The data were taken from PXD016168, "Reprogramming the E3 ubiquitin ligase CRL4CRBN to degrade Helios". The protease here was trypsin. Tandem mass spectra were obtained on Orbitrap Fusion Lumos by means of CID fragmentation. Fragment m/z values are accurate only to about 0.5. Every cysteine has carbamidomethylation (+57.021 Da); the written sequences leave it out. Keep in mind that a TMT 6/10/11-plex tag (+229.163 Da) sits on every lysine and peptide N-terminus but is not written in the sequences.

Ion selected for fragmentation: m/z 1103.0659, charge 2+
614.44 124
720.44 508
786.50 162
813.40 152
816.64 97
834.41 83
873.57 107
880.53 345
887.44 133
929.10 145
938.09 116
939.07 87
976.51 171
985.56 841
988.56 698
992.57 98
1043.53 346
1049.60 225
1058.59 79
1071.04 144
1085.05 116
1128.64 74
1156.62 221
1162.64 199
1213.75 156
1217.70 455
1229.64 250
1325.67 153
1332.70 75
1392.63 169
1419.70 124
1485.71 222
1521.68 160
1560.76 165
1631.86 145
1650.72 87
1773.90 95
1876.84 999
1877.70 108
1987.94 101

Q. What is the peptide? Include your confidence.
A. TSPVTASDPAGPSYAAATLQA
Estimated probability: 0.99

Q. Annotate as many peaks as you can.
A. b(8) 988.56 | y(13) 1217.70 | y(11) 1049.60 | b(10) 1156.62 | b(14) 1560.76 | b(6) 786.50 | b(11) 1213.75 | b(15) 1631.86 | b(4) 614.44 | y(15) 1419.70 | b(7) 873.57 | b(19) 1987.94 | y(10) 992.57 | b(17) 1773.90 | b(20)²⁺ 1058.59 | y(14) 1332.70 | a(10) 1128.64

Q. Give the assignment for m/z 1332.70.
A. The annotation at m/z 1332.70 is y(14), which stands for the last 14 residues (DPAGPSYAAATLQA), charge 1+.